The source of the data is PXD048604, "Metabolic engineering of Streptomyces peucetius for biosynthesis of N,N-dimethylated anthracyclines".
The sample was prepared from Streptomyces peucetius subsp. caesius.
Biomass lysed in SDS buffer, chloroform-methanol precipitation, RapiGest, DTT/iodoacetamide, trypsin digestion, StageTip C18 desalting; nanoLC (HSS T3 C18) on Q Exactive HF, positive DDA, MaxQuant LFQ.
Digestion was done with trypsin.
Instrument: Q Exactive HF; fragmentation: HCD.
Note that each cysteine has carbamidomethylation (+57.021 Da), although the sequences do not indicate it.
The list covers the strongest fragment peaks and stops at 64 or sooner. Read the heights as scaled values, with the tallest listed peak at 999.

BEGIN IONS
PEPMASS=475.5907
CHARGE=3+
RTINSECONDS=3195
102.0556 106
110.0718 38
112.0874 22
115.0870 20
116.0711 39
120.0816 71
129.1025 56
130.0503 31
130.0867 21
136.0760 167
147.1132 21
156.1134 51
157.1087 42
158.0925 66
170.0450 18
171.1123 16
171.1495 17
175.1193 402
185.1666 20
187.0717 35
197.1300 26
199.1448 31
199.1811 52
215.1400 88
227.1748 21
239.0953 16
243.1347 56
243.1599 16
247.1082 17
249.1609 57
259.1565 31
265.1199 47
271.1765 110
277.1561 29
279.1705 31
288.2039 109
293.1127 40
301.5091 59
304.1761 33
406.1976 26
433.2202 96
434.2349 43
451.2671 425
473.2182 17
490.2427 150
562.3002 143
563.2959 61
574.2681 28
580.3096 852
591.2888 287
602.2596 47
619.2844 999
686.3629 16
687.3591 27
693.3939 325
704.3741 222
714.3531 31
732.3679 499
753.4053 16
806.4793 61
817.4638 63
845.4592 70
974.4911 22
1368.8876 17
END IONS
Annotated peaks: {"175.1193": "y1 +R", "288.2039": "y2 +L", "451.2671": "y3 +Y", "580.3096": "y4 +E", "693.3939": "y5 +L", "806.4793": "y6 +L", "304.1761": "b2 +RF", "433.2202": "b3 +E", "490.2427": "b4 +G", "619.2844": "b5 +E", "732.3679": "b6 +L", "845.4592": "b7 +L", "974.4911": "b8 +E", "157.1087": "y1-H2O", "158.0925": "y1-NH3", "271.1765": "y2-NH3", "562.3002": "y4-H2O", "473.2182": "b4-NH3", "602.2596": "b5-NH3", "714.3531": "b6-H2O", "591.2888": "a5", "704.3741": "a6", "817.4638": "a7", "187.0717": "internal EG", "199.1811": "internal LL-CO", "215.1400": "internal EL-CO", "227.1748": "internal LL", "243.1347": "internal EL", "249.1609": "internal YL-CO", "265.1199": "internal EY-CO", "277.1561": "internal YL", "293.1127": "internal EY", "406.1976": "internal LEY", "102.0556": "imm. E", "112.0874": "imm. R-NH3", "120.0816": "imm. F", "136.0760": "imm. Y"}
Sequences that fit:
#1 RFEGELLEYLR (secure)
Modified residues: none
Chemical formula: C65H101N17O19
Calculated monoisotopic mass: 1423.7460 Da
Cleavages seen: 9 of 10
Observed mass: 1423.750 Da
Order not fixed by the main ion series: R1-F2